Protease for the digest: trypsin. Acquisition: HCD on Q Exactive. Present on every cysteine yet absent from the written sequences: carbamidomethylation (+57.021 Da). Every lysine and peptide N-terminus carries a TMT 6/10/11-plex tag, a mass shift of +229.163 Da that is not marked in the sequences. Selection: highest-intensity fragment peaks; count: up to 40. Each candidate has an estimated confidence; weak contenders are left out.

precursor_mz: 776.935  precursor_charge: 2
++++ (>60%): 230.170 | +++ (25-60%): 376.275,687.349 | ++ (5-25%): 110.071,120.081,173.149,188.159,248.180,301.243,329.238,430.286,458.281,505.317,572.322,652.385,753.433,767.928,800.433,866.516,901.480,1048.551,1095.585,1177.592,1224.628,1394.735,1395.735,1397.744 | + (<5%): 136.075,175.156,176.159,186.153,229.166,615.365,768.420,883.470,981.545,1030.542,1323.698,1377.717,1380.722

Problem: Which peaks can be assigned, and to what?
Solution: 376.275 is y1 | 505.317 is y2 | 652.385 is y3 | 753.433 is y4 | 866.516 is y5 | 981.545 is y6 | 1095.585 is y7 | 1224.628 is y8 | 329.238 is b1 | 458.281 is b2 | 572.322 is b3 | 687.349 is b4 | 800.433 is b5 | 901.480 is b6 | 1048.551 is b7 | 1177.592 is b8 | 883.470 is b6-H2O | 1030.542 is b7-H2O | 301.243 is a1 | 430.286 is a2 | 767.928 is parent-H2O 2+ | 768.420 is parent-NH3 2+ | 120.081 is imm F | 230.170 is whole tag

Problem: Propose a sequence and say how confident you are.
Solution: VENDLTFEK [high, 99%]